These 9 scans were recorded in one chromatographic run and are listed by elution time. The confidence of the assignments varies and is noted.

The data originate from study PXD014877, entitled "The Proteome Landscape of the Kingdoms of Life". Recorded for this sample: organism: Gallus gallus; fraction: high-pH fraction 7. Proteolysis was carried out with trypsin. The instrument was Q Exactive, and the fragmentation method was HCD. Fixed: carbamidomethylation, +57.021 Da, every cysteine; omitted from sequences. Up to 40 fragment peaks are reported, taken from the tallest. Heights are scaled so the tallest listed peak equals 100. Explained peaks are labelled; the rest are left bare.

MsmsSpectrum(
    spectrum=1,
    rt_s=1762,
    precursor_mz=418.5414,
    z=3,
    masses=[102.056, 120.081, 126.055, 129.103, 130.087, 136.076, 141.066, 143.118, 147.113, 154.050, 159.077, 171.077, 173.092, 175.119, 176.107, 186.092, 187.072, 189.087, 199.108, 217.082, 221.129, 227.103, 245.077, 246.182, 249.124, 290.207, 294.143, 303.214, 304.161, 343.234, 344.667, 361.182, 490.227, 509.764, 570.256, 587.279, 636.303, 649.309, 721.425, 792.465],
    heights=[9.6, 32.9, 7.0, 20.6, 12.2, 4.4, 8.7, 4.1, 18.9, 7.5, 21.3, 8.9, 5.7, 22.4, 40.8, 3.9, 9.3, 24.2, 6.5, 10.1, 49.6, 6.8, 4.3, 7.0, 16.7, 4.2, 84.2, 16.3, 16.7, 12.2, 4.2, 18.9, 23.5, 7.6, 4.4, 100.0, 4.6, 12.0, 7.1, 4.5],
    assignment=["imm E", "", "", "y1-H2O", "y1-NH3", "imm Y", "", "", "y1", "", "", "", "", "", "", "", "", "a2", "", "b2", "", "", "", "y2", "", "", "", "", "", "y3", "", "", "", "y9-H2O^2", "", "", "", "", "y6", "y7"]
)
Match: SEEDASYKPVK with an M+1 precursor [95%]
Formula: C54H85N13O21
Intensity explained: 20%
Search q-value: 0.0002
Order not fixed by the main ion series: S1-E2, E3-D4, S6-K8

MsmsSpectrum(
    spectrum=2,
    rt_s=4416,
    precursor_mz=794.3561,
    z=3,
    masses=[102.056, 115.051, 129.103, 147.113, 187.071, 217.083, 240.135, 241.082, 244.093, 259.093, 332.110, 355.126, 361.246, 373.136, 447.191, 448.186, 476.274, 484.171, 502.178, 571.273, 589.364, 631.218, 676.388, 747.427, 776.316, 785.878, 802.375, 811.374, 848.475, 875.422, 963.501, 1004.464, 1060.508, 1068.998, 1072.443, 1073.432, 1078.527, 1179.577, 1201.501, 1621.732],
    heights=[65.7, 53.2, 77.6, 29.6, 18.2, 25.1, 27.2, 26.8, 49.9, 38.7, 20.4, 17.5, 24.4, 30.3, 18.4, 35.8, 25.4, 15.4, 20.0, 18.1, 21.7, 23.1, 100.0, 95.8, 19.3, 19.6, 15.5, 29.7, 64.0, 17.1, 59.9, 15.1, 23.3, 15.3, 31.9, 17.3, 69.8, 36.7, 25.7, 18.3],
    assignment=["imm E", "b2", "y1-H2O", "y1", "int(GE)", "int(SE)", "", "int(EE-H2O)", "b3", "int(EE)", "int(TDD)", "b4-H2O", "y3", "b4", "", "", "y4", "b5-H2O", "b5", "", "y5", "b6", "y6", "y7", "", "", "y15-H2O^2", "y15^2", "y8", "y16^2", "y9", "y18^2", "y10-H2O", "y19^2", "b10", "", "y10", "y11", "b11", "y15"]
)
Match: GGEEEEKPSEETDDTASLDTIK with an M+1 precursor [99%]
Formula: C96H154N24O46
Intensity explained: 89%
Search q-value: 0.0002
Taxon: Gallus gallus
Order not fixed by the main ion series: P8-E10, T20-I21

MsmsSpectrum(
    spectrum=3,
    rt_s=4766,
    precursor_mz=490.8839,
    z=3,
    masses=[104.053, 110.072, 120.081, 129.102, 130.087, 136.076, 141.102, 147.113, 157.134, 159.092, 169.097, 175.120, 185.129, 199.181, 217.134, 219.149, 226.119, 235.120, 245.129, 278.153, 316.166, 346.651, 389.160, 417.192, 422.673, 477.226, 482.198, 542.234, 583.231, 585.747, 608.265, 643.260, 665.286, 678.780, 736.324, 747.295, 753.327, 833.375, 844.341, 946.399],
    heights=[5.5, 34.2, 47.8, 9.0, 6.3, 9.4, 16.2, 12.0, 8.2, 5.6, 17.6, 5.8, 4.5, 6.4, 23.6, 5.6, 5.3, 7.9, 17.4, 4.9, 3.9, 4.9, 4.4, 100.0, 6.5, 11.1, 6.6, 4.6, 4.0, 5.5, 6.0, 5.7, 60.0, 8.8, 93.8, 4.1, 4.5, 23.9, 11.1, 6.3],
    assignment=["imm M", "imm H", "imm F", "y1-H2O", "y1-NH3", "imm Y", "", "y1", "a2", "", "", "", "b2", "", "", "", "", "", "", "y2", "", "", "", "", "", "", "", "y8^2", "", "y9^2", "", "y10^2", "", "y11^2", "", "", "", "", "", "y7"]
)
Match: LADSHNFDEYMK with an M+1 precursor [98%]
Formula: C64H92N16O22S
Intensity explained: 27%
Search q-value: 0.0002
Taxon: Gallus gallus
Order not fixed by the main ion series: N6-Y10

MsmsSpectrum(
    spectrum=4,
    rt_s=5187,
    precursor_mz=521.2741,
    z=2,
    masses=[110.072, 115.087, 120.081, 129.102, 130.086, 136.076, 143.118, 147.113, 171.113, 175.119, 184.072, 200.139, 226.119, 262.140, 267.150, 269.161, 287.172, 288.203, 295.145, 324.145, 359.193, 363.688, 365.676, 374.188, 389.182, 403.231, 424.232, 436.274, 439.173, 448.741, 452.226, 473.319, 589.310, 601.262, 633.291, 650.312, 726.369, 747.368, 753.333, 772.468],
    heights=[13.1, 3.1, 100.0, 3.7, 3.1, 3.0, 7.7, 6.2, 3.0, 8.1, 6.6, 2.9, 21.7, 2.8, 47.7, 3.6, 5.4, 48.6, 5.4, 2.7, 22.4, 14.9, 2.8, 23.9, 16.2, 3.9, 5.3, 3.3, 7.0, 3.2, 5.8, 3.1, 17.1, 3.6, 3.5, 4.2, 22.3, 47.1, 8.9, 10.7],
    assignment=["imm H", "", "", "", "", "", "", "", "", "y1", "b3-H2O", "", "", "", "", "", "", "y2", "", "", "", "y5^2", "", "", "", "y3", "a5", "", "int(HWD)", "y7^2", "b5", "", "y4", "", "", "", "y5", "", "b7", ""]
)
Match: GSGIHWDLR with an M+1 precursor [90%]
Formula: C46H69N15O13
Intensity explained: 31%
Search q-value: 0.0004
Taxon: Gallus gallus
Order not fixed by the main ion series: G1-S2, G3-I4

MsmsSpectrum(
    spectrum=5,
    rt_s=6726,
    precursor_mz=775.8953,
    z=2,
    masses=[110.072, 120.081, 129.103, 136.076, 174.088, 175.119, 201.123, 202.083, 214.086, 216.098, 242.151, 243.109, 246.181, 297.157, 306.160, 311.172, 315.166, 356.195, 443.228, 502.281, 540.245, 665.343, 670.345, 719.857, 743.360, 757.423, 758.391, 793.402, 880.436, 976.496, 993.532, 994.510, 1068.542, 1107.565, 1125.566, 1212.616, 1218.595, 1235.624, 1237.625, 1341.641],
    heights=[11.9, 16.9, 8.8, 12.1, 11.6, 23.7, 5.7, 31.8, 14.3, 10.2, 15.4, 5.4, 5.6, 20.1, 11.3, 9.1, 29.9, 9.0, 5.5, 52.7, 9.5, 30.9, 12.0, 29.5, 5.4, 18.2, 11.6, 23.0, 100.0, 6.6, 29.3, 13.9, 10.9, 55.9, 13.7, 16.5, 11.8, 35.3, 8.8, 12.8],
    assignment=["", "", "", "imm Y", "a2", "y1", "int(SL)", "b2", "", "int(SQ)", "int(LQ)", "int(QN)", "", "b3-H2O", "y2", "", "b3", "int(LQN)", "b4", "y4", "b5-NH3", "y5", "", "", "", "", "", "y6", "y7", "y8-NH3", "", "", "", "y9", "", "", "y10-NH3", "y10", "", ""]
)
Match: NSLQNLSQYPVMR with an M+1 precursor [99%]
Formula: C66H108N20O21S
Intensity explained: 67%
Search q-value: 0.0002
Order not fixed by the main ion series: N1-S2, N5-L6, P10-V11

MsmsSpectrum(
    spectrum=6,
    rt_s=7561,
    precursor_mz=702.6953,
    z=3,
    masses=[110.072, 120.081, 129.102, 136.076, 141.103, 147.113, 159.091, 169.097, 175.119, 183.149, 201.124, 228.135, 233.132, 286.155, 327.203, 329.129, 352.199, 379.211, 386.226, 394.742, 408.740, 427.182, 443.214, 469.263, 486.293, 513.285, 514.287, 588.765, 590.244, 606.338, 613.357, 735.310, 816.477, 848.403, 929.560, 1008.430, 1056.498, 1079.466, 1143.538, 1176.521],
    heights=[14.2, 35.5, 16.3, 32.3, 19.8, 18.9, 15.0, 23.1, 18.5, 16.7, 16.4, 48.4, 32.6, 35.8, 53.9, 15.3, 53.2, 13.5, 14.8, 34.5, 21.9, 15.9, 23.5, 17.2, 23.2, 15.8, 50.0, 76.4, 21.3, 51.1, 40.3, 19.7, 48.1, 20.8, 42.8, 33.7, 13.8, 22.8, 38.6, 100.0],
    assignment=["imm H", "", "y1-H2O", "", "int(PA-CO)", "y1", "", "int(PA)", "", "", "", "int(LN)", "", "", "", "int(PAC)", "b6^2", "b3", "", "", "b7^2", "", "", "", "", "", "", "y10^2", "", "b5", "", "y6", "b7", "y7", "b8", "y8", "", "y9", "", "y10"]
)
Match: LQHLNPLLPACLNEEESK with an M+1 precursor [99%]
Formula: C91H149N25O30S
Intensity explained: 54%
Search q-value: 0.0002
Taxon: Gallus gallus
Order not fixed by the main ion series: L1-H3, L4-N5, N13-S17

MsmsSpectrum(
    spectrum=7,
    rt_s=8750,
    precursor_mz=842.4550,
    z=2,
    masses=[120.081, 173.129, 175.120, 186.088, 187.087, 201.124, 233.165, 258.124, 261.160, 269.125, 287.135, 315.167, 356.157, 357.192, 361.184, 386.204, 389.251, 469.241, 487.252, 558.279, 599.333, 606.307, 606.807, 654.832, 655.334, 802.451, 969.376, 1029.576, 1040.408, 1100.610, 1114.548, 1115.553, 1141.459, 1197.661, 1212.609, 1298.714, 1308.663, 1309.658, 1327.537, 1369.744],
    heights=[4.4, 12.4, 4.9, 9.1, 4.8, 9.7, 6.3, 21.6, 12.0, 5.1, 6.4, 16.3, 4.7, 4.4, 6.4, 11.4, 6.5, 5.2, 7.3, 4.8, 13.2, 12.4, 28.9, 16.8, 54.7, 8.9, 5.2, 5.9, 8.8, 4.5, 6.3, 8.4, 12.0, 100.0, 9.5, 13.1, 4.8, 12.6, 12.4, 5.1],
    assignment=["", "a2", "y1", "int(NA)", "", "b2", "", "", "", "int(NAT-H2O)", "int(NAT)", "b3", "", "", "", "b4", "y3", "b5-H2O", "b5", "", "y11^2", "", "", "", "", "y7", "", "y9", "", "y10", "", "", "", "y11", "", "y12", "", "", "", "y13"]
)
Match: SINATPANINLADLTR [99%]
Formula: C71H122N22O25
Mass error: +0.2 ppm
Intensity explained: 48%
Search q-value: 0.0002
Order not fixed by the main ion series: S1-I2, N8-I9, N10-D13, L14-T15

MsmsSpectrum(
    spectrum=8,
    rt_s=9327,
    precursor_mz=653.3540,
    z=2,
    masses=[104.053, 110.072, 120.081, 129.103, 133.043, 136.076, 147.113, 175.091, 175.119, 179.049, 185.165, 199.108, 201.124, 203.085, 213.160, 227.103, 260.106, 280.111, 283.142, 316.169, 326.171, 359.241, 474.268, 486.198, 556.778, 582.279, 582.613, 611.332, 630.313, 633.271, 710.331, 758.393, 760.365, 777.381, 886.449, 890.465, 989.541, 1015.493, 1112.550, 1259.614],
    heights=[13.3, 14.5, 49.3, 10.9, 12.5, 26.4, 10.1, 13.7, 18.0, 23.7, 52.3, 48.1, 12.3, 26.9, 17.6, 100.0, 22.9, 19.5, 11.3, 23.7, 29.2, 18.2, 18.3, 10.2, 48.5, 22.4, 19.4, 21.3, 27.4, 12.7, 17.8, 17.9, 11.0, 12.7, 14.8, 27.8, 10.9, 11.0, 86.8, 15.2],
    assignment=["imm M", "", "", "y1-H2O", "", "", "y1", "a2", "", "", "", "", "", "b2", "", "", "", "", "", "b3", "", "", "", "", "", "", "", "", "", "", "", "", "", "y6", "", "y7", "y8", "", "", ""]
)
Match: MALVLEMQELK with an M+1 precursor [90%]
Formula: C57H101N13O17S2
Intensity explained: 15%
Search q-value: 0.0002
Taxon: Gallus gallus
Order not fixed by the main ion series: M1-A2, E6-L10

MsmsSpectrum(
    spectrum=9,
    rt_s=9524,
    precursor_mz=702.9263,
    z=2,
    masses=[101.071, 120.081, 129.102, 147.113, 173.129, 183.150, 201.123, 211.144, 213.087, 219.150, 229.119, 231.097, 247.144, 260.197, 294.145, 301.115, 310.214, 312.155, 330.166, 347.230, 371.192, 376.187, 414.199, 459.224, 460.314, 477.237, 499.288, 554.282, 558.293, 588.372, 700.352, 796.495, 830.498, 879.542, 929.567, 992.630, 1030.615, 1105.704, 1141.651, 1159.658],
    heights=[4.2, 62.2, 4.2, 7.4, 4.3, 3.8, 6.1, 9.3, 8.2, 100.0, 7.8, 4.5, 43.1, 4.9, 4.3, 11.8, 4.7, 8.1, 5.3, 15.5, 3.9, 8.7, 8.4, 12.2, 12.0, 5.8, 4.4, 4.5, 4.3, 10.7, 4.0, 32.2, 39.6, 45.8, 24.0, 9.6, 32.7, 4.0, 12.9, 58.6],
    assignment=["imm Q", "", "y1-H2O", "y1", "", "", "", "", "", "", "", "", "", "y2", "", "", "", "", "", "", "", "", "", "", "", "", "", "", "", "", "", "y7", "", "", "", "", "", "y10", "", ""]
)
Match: LADPLVPPQLTIK [65%]